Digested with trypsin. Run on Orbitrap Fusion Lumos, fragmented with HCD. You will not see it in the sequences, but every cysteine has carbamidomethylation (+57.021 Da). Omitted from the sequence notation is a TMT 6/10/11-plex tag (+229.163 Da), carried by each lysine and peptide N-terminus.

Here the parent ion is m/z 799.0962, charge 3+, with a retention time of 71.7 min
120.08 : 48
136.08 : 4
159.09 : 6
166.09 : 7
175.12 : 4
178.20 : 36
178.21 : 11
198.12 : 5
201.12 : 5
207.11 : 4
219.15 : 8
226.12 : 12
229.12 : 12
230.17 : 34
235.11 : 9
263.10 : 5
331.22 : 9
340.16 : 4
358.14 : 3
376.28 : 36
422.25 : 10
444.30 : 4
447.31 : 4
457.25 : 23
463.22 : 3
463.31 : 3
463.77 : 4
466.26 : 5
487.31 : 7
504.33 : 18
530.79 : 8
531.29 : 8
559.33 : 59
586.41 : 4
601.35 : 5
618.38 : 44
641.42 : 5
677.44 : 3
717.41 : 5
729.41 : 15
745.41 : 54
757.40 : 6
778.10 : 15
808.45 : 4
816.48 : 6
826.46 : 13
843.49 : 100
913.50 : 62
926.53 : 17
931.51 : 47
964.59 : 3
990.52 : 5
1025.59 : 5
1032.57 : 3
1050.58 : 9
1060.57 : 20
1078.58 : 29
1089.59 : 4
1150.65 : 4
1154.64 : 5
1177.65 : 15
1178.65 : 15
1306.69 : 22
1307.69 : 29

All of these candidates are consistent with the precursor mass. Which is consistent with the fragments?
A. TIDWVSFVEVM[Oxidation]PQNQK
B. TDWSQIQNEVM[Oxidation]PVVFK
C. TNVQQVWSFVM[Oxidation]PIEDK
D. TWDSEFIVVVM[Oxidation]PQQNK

Final answer: A, TIDWVSFVEVM[Oxidation]PQNQK. Matched b and y ions by option: 15 for A, 2 for B, 2 for C and 8 for D.

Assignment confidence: secure, 99%
Peak assignments: 843.49 = y5, 913.50 = b6-18, 559.33 = b3, 745.41 = b4, 120.08 = imm. F, 931.51 = b6, 618.38 = y3, 376.28 = y1, 230.17 = intact tag, 1307.69 = b9+i, 1078.58 = b7, 1306.69 = b9, 1060.57 = b7-18, 504.33 = y2, 926.53 = y6-64, 1178.65 = b8+i, 729.41 = y4-17, 1177.65 = b8, 826.46 = b5-18, 229.12 = int ID, 226.12 = int PQ, 422.25 = y5^2, 1050.58 = a7, 235.11 = int SF, 331.22 = b1, 487.31 = y2-17, 159.09 = imm. W, 601.35 = y3-17, 1154.64 = y8-64, 201.12 = int ID-28, 990.52 = y6, 1025.59 = y7-64, 717.41 = a4, 198.12 = int PQ-28, 444.30 = b2, 340.16 = int PQN, 1089.59 = y7, 207.11 = int SF-28, 463.22 = int SFVE